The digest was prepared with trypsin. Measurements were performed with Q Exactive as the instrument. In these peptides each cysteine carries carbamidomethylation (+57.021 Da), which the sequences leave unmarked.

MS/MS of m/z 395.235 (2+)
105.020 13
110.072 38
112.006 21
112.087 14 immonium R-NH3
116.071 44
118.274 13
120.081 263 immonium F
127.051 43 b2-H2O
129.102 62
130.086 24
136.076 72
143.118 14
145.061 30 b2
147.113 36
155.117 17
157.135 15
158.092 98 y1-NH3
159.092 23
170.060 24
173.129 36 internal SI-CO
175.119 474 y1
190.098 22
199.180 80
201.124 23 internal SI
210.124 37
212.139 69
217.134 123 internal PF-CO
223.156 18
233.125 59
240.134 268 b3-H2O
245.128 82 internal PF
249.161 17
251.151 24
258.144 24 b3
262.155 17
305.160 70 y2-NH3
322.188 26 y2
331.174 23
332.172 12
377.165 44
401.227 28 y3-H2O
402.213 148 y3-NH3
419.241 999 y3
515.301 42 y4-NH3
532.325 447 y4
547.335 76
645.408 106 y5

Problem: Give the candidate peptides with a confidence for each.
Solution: GSILPFR - 0.99